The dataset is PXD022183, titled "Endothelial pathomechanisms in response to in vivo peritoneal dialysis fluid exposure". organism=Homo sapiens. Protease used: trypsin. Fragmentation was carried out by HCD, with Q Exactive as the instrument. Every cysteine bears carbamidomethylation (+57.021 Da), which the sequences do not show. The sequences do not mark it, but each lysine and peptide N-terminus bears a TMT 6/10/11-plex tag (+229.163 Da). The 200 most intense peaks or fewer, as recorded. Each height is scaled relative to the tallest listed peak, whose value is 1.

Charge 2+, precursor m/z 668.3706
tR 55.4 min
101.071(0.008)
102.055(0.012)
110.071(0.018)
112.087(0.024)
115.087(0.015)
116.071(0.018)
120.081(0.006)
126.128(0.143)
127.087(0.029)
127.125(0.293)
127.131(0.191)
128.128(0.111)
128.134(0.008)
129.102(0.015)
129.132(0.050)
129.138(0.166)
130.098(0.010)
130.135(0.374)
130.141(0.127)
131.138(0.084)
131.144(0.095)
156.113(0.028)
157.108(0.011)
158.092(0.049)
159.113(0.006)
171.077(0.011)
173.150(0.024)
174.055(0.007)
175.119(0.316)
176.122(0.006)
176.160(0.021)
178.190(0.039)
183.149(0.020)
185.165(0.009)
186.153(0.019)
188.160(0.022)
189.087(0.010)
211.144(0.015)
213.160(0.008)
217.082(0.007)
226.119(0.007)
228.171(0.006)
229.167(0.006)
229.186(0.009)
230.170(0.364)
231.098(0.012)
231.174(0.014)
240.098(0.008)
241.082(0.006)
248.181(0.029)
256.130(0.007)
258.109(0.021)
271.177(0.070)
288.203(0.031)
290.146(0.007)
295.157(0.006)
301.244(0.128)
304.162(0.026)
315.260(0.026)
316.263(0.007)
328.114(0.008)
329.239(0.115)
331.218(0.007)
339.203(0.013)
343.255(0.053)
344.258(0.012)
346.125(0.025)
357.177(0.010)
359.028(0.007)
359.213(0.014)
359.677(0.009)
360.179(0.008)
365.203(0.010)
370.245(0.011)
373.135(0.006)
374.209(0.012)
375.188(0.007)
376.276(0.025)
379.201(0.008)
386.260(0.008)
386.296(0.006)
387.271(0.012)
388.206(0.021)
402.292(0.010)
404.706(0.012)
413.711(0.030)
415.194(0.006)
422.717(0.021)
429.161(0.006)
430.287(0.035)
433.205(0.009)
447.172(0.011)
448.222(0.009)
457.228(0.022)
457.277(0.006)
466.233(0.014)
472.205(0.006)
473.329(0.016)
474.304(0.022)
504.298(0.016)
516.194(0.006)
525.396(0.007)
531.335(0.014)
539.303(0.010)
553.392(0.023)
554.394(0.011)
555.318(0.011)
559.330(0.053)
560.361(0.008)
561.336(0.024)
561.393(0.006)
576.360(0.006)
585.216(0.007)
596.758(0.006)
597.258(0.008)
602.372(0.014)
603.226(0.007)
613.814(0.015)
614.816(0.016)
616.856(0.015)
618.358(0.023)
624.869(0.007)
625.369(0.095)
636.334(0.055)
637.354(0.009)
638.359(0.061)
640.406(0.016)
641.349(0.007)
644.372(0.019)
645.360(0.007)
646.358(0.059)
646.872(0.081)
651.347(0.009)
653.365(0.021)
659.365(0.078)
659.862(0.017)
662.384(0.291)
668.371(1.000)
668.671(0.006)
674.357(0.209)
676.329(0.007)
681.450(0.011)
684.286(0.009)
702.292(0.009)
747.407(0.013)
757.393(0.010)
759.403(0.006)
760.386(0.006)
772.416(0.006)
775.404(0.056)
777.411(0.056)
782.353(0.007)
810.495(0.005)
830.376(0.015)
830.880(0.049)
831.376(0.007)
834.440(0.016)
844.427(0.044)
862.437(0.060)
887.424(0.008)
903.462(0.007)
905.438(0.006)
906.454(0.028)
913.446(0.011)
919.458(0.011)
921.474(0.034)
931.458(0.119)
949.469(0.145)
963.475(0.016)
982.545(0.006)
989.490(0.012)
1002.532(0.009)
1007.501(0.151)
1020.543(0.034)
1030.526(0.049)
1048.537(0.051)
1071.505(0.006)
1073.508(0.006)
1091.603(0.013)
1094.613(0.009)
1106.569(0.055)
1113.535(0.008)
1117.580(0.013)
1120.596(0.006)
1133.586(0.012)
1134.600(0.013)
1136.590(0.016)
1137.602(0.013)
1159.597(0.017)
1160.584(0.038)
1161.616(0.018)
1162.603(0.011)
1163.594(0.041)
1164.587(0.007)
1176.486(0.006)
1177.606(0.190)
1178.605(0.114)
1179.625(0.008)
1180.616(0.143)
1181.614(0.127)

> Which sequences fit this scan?
VTEDTSSVLR
Reliability: confident

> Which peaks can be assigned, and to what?
y(1) 175.119
y(2) 288.203
y(3) 387.271
y(4) 474.304
y(5) 561.336
y(6) 662.384
y(7) 777.411
y(8) 906.454
y(9) 1007.501
b(1) 329.239
b(2) 430.287
b(3) 559.330
b(4) 674.357
b(5) 775.404
b(6) 862.437
b(7) 949.469
b(8) 1048.537
b(9) 1161.616
y(1)-H2O 157.108
y(1)-NH3 158.092
y(2)-NH3 271.177
y(3)-NH3 370.245
y(4)-NH3 457.277
y(6)-H2O 644.372
y(6)-NH3 645.360
y(7)-H2O 759.403
y(7)-NH3 760.386
y(9)-H2O 989.490
b(5)-H2O 757.393
b(6)-H2O 844.427
b(7)-H2O 931.458
b(8)-H2O 1030.526
a(1) 301.244
a(2) 402.292
a(3) 531.335
a(4) 646.358
a(5) 747.407
a(6) 834.440
a(7) 921.474
a(8) 1020.543
precursor-H2O++ 659.365
precursor++ 668.371
int TS-H2O 171.077
int VL-CO 185.165
int TS 189.087
int VL 213.160
int DT 217.082
int TE 231.098
int TED-H2O 328.114
int TED 346.125
int TSSV 375.188
int TEDT 447.172
imm. E 102.055
imm. R-NH3 112.087
whole tag 230.170
reporter ion 126.128
reporter ion 127.125
reporter ion 127.131
reporter ion 128.128
reporter ion 128.134
reporter ion 129.132
reporter ion 129.138
reporter ion 130.135
reporter ion 130.141
reporter ion 131.138
reporter ion 131.144
y(1) isotope 176.122
whole tag isotope 231.174
precursor-H2O++ isotope 659.862

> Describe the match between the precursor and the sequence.
Error in ppm: +1.6 (calculated m/z 668.3695).

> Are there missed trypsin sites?
Missed sites: 0.

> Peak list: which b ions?
b1, b2, b3, b4, b5, b6, b7, b8 and b9.